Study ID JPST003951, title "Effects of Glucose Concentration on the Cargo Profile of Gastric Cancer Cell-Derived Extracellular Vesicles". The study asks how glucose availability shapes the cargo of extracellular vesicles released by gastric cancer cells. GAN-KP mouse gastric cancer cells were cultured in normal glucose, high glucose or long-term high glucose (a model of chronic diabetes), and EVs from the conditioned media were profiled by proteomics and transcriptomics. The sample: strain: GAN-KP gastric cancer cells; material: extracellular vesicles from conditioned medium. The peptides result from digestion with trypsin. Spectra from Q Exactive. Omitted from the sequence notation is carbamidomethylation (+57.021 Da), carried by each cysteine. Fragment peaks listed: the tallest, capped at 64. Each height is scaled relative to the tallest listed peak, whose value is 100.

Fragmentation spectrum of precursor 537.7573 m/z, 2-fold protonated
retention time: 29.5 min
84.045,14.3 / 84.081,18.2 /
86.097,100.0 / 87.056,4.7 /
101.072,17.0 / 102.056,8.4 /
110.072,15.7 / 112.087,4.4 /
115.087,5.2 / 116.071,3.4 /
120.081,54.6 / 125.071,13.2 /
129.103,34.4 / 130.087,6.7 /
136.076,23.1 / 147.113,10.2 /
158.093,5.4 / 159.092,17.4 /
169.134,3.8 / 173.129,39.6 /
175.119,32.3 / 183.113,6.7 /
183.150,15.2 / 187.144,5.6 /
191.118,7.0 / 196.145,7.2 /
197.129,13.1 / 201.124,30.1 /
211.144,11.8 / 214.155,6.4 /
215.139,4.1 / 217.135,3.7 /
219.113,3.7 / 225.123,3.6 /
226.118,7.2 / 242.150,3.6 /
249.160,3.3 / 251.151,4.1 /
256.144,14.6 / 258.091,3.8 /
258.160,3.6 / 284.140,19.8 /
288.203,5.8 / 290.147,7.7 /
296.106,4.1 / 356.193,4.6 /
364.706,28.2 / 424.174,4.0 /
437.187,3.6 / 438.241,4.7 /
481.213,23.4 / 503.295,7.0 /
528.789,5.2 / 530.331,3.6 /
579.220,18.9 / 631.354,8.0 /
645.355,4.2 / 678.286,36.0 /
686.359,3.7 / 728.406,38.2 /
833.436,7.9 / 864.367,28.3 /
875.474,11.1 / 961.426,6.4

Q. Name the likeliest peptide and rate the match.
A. LPWVCEDR
Confidence: confident

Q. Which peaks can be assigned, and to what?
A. {"175.12": "y(1)", "290.15": "y(2)", "579.22": "y(4)", "678.29": "y(5)", "864.37": "y(6)", "961.43": "y(7)", "481.21": "y(7)++", "211.14": "b(2)", "158.09": "y(1)-NH3", "424.17": "y(6)-NH3++", "183.15": "a(2)", "84.05": "imm E-H2O", "86.10": "imm L/I", "102.06": "imm E", "112.09": "imm R-NH3", "159.09": "imm W"}

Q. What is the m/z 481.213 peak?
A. The peak at m/z 481.213 is the ion y(7)++, which here means the last 7 residues (PWVCEDR), charge 2+.